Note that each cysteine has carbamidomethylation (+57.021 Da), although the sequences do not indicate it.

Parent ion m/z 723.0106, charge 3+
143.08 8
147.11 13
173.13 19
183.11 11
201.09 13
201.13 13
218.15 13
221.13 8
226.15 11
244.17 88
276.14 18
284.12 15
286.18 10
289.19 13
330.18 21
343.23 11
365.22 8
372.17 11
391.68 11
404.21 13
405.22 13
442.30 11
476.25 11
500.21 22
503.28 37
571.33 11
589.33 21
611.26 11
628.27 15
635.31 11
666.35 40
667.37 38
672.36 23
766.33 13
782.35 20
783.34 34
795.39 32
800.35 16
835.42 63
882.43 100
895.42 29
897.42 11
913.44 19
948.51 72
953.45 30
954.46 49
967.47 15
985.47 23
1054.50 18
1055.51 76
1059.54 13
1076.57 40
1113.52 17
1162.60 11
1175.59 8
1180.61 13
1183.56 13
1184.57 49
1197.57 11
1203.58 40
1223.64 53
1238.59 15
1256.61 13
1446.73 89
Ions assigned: 147.11 [y1 +K]; 218.15 [y2 +A]; 289.19 [y3 +A]; 404.21 [y4 +D]; 503.28 [y5 +V]; 666.35 [y6 +Y]; 795.39 [y7 +E]; 882.43 [y8 +S]; 953.45 [y9 +A]; 1054.50 [y10 +T]; 1183.56 [y11 +E]; 143.08 [b2 +AA]; 500.21 [b5 +NNE]; 628.27 [b6 +Q]; 800.35 [b8 +AT]; 913.44 [b9 +L]; 1113.52 [b11 +AE]; 201.13 [y2-NH3]; 782.35 [b8-H2O]; 895.42 [b9-H2O]
Possible identities:
1. AANNEQATLAETASEYVDAAK - almost certain
Modified residues: none; Formula: C90H143N25O37; Precursor error: +1.1 ppm; Share of listed intensity explained: 30%

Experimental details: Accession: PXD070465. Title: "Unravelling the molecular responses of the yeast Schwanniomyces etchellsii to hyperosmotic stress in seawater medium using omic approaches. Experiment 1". Conditions of this sample: organism: Schwanniomyces etchellsii; strain: CECT 11406; material: yeast cells. Enzyme used for proteolysis: trypsin. The instrument was TripleTOF 6600+.